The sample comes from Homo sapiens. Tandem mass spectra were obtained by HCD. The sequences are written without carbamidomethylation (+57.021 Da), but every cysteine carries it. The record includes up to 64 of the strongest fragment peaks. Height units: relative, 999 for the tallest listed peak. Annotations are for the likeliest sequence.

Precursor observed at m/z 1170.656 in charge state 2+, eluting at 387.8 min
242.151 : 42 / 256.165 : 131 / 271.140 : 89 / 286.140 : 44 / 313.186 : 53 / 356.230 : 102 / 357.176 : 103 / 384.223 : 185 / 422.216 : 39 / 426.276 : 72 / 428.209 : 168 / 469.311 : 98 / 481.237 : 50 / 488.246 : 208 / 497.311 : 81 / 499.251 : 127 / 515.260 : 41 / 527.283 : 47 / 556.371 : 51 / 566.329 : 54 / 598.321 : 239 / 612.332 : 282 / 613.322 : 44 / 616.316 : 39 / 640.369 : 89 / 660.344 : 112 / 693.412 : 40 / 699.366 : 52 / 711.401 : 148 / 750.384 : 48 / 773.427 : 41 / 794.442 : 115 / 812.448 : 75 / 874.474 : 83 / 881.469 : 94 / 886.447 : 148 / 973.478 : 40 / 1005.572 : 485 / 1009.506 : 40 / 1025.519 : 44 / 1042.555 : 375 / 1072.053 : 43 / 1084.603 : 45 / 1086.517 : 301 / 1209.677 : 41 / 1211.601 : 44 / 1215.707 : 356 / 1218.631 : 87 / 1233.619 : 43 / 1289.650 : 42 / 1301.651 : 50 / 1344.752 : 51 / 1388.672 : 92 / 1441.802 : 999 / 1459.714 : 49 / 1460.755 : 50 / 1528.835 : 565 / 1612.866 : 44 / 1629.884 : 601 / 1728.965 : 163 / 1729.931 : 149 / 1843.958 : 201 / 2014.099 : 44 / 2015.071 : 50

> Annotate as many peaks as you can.
y5 at 556.371 | y9 at 1005.572 | y11 +PL at 1215.707 | y12 +E at 1344.752 | y13 +P at 1441.802 | y14 +S at 1528.835 | y15 +T at 1629.884 | y16 +V at 1728.965 | y17 +D at 1843.958 | y19 +GL at 2014.099 | b3 +IAA at 256.165 | b5 +AG at 384.223 | b6 +L at 497.311 | b7 +D at 612.332 | b8 +V at 711.401 | b9 +T at 812.448 | y15-NH3 at 1612.866 | b9-H2O at 794.442 | b10-H2O at 881.469 | a5 at 356.230 | a6 at 469.311 | int AGL at 242.151 | int AAAG at 271.140 | int GLD at 286.140 | int AAGL at 313.186 | int AGLD at 357.176 | int PLPTNH at 660.344

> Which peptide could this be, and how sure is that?
* IAAAGLDVTSPEPLPTNHPLLTL [very strong, 99%]

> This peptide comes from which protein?
Glyoxylate reductase/hydroxypyruvate reductase (GRHPR, Q9UBQ7), residues 263 to 285.

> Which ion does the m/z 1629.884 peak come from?
mz=1629.884; ion=y15; description=the last 15 residues (TSPEPLPTNHPLLTL), charge 1+